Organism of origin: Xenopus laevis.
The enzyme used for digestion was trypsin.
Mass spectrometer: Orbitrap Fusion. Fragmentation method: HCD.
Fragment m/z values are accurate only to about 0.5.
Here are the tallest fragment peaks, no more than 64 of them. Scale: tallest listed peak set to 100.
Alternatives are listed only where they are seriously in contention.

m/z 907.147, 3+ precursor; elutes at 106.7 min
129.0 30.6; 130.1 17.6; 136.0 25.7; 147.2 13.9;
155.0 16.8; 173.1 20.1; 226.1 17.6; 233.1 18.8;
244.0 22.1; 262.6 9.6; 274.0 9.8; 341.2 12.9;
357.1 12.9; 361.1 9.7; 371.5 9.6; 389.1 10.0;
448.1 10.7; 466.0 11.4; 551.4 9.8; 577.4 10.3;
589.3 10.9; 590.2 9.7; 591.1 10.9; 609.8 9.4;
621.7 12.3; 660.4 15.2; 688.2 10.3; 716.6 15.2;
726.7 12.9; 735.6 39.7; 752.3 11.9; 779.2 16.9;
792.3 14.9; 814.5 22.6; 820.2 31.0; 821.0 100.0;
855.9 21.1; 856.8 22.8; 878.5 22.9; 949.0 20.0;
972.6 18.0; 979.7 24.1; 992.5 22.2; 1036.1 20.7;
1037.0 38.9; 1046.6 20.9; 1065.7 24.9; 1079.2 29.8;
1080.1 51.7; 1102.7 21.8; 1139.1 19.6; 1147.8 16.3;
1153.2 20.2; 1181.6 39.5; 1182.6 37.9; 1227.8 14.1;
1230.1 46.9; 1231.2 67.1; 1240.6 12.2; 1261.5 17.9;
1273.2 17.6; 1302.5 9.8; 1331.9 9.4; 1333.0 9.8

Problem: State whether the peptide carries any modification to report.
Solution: No modifications to list.

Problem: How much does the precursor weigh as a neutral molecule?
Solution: It comes to 2718.419 Da, via (m/z − 1.00728) × 3.

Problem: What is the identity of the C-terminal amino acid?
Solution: Arginine, symbol R.

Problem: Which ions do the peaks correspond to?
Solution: 1230.1 (y(23)^2); 735.6 (y(13)^2); 992.5 (y(18)^2); 855.9 (y(15)^2); 1036.1 (y(19)^2); 1153.2 (y(21)^2); 949.0 (y(17)^2); 233.1 (a(2)); 1273.2 (b(24)^2); 660.4 (y(6)); 792.3 (y(14)^2); 341.2 (y(3)-H2O or b(3)-NH3); 589.3 (y(5))

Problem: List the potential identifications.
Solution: FLPGFSSSADQLPVRIQTDAVMALR 99%